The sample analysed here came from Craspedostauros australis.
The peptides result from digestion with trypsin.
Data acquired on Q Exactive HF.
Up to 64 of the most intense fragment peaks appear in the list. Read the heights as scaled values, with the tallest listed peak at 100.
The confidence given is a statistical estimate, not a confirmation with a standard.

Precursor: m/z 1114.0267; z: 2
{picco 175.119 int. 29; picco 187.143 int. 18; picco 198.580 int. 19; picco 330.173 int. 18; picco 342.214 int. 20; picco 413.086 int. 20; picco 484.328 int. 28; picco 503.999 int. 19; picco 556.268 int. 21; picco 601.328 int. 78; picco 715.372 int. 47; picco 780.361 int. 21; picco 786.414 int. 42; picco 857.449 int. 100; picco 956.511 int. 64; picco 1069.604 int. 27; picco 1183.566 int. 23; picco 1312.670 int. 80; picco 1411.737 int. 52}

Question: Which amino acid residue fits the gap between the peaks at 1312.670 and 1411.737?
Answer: The step is 99.067; valine (V) has residue mass 99.068 and matches it.

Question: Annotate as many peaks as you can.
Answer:
175.119: y1 +R
601.328: y5
715.372: y6 +N
786.414: y7 +A
857.449: y8 +A
956.511: y9 +V
1069.604: y10 +L
1312.670: y12 +DQ
1411.737: y13 +V

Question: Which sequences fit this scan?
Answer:
#1 MYEDNYVDQLVAANPELSR: confident

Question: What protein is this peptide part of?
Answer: Acetyl-coenzyme A carboxylase carboxyl transferase subunit beta domain-containing protein (CAUS1442_LOCUS1336, A0A7R9WMA9), residues 58 to 76.